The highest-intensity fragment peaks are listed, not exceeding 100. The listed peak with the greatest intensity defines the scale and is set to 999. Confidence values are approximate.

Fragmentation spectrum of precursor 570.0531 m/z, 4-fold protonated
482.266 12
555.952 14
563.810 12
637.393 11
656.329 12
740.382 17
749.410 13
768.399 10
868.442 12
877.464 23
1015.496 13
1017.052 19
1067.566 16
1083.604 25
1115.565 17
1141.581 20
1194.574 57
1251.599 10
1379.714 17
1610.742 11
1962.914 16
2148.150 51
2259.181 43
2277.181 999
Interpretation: RRPDQQLQGDGKIIDRRPE 60%
Peak labels: 740.382: y(13)-NH3^2, 768.399: y(6)-NH3, 868.442: y(15)-NH3^2, 877.464: b(7)-NH3, 1017.052: b(17)^2, 1083.604: y(9), 1194.574: b(10), 1251.599: b(11), 1379.714: b(12), 2277.181: precursor

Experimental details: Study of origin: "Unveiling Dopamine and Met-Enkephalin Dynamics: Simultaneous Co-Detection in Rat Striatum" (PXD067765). The analysed material came from Rattus norvegicus. Recorded for this sample: material: striatal slice releasate; extract: C18 microbead capture. Peptides analyzed as is, no protease digest. Acquired on timsTOF Pro 2.